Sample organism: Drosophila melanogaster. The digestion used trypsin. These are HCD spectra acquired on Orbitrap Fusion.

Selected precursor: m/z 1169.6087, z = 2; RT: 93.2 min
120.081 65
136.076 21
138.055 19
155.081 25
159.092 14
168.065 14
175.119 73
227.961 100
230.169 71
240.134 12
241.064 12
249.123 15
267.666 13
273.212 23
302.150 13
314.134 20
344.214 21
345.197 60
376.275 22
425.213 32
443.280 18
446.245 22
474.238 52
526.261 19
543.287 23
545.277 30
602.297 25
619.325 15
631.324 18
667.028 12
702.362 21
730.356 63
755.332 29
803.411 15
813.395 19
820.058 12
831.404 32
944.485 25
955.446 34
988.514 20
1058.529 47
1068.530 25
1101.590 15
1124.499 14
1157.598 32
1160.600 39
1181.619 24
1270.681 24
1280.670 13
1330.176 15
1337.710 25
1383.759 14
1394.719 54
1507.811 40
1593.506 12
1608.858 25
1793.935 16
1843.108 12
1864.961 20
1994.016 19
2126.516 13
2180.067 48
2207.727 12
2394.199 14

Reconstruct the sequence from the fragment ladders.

With a charge of 2+, the precursor at m/z 1169.6087 amounts to 2337.203 Da as a neutral molecule.

y series from the C-terminal end, starting value H2O + H+ (19.018):
y1 175.119: +156.101 = R
y3 425.213: +250.094 = possibly S + Y (order not shown)
y(n) 755.332: +330.119 = an unresolved gap
y(n) 955.446: +200.114 = possibly L/I + S, or T + V (order not shown)
y(n) 1068.530: +113.084 = L/I
y(n) 1181.619: +113.089 = L/I
y(n) 1337.710: +156.091 = possibly R, or G + V (order not shown)
y(n) 1394.719: +57.009 = G
y(n) 1507.811: +113.092 = L/I
y(n) 1608.858: +101.047 = T
y(n) 1793.935: +185.077 = possibly A + N, or G + Q (order not shown)
y(n) 1864.961: +71.026 = A
y(n) 1994.016: +129.055 = E
From the last y ion to the whole peptide (MH+): 344.19 = D with the terminal +229.16

b ladder, read from the N-terminal end, beginning with a proton (1.007):
b1 345.197: +344.190 = D with the terminal +229.16
b2 474.238: +129.041 = E
b3 545.277: +71.039 = A
b4 602.297: +57.020 = G
b5 730.356: +128.059 = Q
b6 831.404: +101.048 = T
b7 944.485: +113.081 = L/I
b(n) 1058.529: +114.044 = perhaps N, or G + G
b(n) 1157.598: +99.069 = V
b(n) 1270.681: +113.083 = L/I
b(n) 1383.759: +113.078 = L/I

b 1058.529 plus y 1337.710 differs from the neutral mass plus two protons by 57.02 = G

What the steps support is (+229.16)-DEAGQTLGGVLL<200.114><330.119><250.094>R; they leave the rest open. Each L may be isoleucine.

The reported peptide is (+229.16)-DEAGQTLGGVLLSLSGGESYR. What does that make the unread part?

SL accounts for the 200.114 gap (calc. 200.116).
SGGE accounts for the 330.119 gap (calc. 330.118).
SY accounts for the 250.094 gap (calc. 250.095).
Peptide mass: 2337.202 Da (calculated).

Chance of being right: 99%
Assignments:
136.076 → imm Y
175.119 → y1
230.169 → tag ion
345.197 → b1
425.213 → y3
446.245 → a2
474.238 → b2
545.277 → b3
602.297 → b4
702.362 → a5
730.356 → b5
755.332 → y7
803.411 → a6
813.395 → b6-H2O
831.404 → b6
944.485 → b7
955.446 → y9
988.514 → y20-H2O^2
1058.529 → b9
1068.530 → y10
1157.598 → b10
1160.600 → precursor-H2O^2
1181.619 → y11
1270.681 → b11
1337.710 → y13
1383.759 → b12
1394.719 → y14
1507.811 → y15
1608.858 → y16
1793.935 → y18
1864.961 → y19
1994.016 → y20